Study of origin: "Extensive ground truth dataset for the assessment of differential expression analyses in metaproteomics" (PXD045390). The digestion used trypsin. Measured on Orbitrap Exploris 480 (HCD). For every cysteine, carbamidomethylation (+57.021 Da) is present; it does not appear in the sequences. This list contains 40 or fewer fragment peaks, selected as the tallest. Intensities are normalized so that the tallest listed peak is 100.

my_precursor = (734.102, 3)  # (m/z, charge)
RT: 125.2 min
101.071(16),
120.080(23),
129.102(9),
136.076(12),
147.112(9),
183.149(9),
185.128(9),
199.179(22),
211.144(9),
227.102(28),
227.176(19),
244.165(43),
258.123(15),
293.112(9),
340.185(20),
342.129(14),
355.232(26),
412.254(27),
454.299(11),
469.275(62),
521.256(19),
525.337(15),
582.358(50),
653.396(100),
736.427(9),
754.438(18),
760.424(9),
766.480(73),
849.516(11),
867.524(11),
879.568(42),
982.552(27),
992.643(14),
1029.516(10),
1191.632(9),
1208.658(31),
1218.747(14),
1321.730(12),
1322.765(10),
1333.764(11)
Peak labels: 147.112 is y1; 244.165 is y2; 412.254 is y4; 469.275 is y5; 582.358 is y6; 766.480 is y8; 879.568 is y9; 992.643 is y10; 1218.747 is y12; 1333.764 is y13; 227.176 is b2; 355.232 is b3; 454.299 is b4; 525.337 is b5; 653.396 is b6; 754.438 is b7; 867.524 is b8; 982.552 is b9; 1208.658 is b11; 1321.730 is b12; 129.102 is y1-H2O; 736.427 is b7-H2O; 849.516 is b8-H2O; 1191.632 is b11-NH3; 199.179 is a2; 185.128 is int. LA; 227.102 is int. PE; 340.185 is int. PEI; 342.129 is int. DPE; 101.071 is imm(Q)
Candidate: LLQVAQTIDPEIILAIGPAPK
Conf.: about even
Alternatives: LLQVAQTIDPELILAIGPAPK - about even
These differ only by I and L, which have the same mass.
Precursor neutral mass: 2199.284 Da